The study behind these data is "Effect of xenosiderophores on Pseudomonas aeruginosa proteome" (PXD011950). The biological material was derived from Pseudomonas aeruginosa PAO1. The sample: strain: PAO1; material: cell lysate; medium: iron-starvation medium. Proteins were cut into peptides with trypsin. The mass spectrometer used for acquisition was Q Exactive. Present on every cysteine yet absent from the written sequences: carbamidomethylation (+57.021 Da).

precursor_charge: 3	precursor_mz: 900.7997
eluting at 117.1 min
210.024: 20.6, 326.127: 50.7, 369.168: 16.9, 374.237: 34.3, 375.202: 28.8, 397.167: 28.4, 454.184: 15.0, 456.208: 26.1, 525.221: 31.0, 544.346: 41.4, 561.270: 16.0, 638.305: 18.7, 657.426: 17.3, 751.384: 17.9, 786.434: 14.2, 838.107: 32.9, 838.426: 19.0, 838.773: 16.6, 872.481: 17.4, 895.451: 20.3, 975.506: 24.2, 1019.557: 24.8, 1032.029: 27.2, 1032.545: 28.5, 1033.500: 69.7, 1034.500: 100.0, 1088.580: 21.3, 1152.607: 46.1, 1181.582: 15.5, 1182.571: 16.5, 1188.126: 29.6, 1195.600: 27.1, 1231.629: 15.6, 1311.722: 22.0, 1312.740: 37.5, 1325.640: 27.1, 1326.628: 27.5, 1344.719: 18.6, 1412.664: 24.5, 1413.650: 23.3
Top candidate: MGHAGAIISGGKGTADEKFAALQDAGVK (fairly high, 90%)
Elemental formula: C116H190N34O38S | Theoretical neutral mass: 2699.3701 Da | Mass error: +2.7 ppm | Intensity explained: 43% | Bond coverage: 12 of 27 | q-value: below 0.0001 | Source protein: Succinate--CoA ligase [ADP-forming] subunit alpha (sucD, Q51567) | Position in protein: 245-272 | Species: Pseudomonas aeruginosa | Observed mass: 2699.377 Da | Stretches of unproven order: M1-G2, G11-K18, A20-D24, A25-K28
Fragment matches:
b3: 326.127
y24++: 1152.607
y4: 374.237
y26+++: 838.107
b6: 525.221
y25++: 1188.126
b4: 397.167
y21++: 1032.029
y10: 1019.557
y20++: 975.506
y22++: 1088.580
b10: 895.451
b9: 838.426
b7: 638.305
b8: 751.384
y9: 872.481
a4: 369.168
b5: 454.184